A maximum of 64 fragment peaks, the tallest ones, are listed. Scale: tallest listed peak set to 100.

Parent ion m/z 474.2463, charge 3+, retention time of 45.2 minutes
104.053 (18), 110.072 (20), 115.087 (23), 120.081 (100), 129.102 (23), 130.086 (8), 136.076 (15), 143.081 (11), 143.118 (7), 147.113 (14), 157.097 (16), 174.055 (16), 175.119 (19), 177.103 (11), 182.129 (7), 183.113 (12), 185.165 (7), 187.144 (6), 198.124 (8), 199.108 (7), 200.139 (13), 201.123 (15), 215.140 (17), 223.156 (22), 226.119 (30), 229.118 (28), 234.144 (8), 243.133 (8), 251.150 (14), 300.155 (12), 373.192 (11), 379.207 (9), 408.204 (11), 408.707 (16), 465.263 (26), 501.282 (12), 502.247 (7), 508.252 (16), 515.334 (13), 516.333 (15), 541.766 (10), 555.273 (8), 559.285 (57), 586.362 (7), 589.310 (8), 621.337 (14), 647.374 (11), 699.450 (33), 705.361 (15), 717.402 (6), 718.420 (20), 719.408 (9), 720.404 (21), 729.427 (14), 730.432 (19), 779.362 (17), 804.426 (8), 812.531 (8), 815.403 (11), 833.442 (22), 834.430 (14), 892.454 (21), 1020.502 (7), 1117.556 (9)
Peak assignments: 147.113 (y1 +K), 234.144 (y2 +S), 555.273 (y5 +YSA), 779.362 (y7 +SH), 892.454 (y8 +L), 1020.502 (y9 +Q), 1117.556 (y10 +P), 559.285 (y10(2+)), 373.192 (y10(3+)), 157.097 (b2 +VG), 130.086 (y1-17), 502.247 (y9-17(2+)), 129.102 (a2), 110.072 (immonium H), 120.081 (immonium F), 136.076 (immonium Y)
Best match: VGFPQLSHYSASK
Est. probability: 0.99
Modifications: none; Explained intensity: 33%; Bonds covered: 8 of 12; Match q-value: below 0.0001; Organism: Paracoccus denitrificans; Neutral mass: 1419.717 Da; Order not fixed by the main ion series: V1-G2, S7-H8, Y9-A11

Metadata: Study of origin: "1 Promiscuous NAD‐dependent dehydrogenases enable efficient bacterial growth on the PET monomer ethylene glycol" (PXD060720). The origin of the sample is Paracoccus denitrificans SD1. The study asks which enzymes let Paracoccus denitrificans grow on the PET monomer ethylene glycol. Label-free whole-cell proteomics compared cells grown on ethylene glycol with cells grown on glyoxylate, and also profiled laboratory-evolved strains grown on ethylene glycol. Conditions of this sample: material: cells. The digest was prepared with trypsin. MS2 spectra: HCD, acquired on Orbitrap Exploris 480.